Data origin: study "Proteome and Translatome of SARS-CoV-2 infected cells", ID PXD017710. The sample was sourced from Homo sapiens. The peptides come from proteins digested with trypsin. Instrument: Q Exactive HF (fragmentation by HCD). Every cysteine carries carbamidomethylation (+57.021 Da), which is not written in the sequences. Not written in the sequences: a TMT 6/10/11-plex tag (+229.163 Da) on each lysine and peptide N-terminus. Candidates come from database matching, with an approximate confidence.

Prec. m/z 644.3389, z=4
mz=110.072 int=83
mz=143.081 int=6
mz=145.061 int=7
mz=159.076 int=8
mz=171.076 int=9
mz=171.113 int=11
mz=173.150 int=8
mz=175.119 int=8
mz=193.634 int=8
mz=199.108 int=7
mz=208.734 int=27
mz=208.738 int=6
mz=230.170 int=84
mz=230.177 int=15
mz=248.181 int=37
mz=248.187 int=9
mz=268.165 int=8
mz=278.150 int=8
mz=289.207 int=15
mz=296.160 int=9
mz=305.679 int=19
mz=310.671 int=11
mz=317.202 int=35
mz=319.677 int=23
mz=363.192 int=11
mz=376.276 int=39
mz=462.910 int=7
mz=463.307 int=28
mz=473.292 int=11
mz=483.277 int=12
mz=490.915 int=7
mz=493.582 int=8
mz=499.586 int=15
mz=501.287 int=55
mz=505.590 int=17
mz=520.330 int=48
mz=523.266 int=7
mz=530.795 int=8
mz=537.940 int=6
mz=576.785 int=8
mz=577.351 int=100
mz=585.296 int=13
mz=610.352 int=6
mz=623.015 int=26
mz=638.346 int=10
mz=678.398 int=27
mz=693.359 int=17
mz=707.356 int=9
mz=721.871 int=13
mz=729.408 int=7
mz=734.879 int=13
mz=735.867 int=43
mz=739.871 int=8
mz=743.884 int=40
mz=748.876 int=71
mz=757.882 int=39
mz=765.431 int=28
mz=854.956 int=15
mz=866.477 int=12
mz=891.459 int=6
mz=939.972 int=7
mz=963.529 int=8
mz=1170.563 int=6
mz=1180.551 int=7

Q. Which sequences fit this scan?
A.
* SPSHSSSNRPFTPPTSTGGSK | confident

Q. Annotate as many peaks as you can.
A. 577.35 y4, 230.17 whole tag, 110.07 immonium H, 748.88 b12-H2O 2+, 501.29 b3, 520.33 y3, 757.88 b12 2+, 376.28 y1, 317.20 b1, 463.31 y2, 765.43 y6, 678.40 y5, 319.68 b4 2+, 505.59 b12 3+, 289.21 a1, 585.30 b9 2+, 483.28 b3-H2O, 866.48 y7, 473.29 a3, 363.19 b5 2+, 171.11 int(TP-CO), 310.67 b4-H2O 2+, 638.35 b4, 296.16 int(TPP), 707.36 b11 2+, 576.79 b9-NH3 2+, 963.53 y8, 159.08 int(TG), 530.80 y9 2+, 278.15 int(TPP-H2O), 939.97 b16-H2O 2+, 199.11 int(TP), 145.06 int(GS), 537.94 b13 3+, 610.35 a4

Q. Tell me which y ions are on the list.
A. y1, y2, y3, y4, y5, y6, y7, y8 and y9.

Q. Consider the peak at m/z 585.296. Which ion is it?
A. m/z 585.296 is assigned as b9 2+, that is, the first 9 residues (SPSHSSSNR), charge 2+.

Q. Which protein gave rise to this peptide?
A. Mediator of RNA polymerase II transcription subunit 1 (MED1, Q15648), residues 1021 to 1041.